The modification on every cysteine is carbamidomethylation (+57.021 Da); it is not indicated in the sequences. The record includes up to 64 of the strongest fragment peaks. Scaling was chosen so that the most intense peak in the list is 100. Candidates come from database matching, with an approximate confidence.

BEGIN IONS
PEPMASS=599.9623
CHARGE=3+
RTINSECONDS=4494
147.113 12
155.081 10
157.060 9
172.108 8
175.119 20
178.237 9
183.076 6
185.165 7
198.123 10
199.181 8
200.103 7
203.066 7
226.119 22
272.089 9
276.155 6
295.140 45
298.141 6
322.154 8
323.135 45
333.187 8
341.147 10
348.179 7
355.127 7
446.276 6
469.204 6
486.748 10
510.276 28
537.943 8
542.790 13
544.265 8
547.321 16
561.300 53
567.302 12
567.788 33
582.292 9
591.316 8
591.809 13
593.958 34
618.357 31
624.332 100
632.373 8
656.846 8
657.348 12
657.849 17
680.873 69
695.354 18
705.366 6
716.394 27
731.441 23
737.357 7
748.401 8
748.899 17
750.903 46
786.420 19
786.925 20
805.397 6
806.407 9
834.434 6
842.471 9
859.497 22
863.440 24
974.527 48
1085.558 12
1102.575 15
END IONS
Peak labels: 172.108: a2 | 175.119: y1 | 183.076: b2-NH3 | 200.103: b2 | 226.119: y3++ | 348.179: y5++ | 510.276: y8++ | 567.302: precursor-H3PO4+++ | 567.788: y9++ | 593.958: precursor-H2O+++ | 624.332: y10++ | 680.873: y11++ | 695.354: y5 | 716.394: y12++ | 750.903: y13-H3PO4++ | 786.420: y14-H3PO4++ | 786.925: y14-H3PO4++ iso1 | 863.440: y7
Sequences that fit:
#1 QAS[Phospho]ALIDRPAPFFER (0.99)
PTMs: phosphorylation on S3
Calculated monoisotopic mass: 1796.8611 Da
Mass error: +2.2 ppm
Share of listed intensity explained: 44%
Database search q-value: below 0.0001
Protein: Band 4.1-like protein 1 (Epb41l1, Q9Z2H5)
Precursor neutral mass: 1796.865 Da
Residues whose order the peaks leave open: Q1-A2, P9-A10, P11-F12, F13-E14

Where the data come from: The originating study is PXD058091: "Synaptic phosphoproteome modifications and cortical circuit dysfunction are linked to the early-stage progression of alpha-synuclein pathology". The sample analysed here came from Mus musculus. Experimental condition: strain: C57; material: sensorimotor cortex homogenate; treatment: monomeric alpha-synuclein (control); time: 3 months post-injection; extract: phosphopeptide enrichment (PolyMAC). Protease for the digest: trypsin. These are HCD spectra acquired on Orbitrap Fusion Lumos.